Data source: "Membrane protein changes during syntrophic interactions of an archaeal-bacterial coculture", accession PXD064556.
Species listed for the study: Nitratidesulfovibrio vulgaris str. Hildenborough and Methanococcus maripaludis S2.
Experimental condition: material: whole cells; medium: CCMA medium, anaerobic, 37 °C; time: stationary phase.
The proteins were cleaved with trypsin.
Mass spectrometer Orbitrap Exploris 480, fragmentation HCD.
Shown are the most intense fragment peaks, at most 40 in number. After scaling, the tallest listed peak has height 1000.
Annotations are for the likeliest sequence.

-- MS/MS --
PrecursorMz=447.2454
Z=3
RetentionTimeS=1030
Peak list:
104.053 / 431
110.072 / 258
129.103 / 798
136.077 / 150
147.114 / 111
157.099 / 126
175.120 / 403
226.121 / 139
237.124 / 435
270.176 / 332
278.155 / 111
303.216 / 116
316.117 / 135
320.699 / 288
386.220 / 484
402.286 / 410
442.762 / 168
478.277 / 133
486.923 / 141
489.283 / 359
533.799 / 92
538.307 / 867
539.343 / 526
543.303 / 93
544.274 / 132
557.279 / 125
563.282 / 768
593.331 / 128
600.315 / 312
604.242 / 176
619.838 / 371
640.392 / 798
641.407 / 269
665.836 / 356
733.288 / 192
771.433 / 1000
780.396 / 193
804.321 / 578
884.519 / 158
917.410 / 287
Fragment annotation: 175.120 is y1 +R | 489.283 is y4 +SVQ | 538.307 is y9²⁺ | 619.838 is y10²⁺ +Y | 237.124 is a2 | 136.077 is Y immonium
Best hit: TYGRYPISVQR
Confidence in the match: probable
Lower-ranked matches: -
Mods: none
Chemical formula: C60H94N18O17
Precursor mass error: +7.4 ppm
Matched intensity: 20%
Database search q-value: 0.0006
Observed mass: 1338.714 Da
Residues whose order the peaks leave open: G3-I7, S8-Q10
Probably co-isolated: VGGDKMDEAIMTHVKR, 4+, precursor 447.48. Ions: 157.099 is b2 | 303.216 is y2 | 402.286 is y3 | 539.343 is y4 | 640.392 is y5 | 771.433 is y6 | 884.519 is y7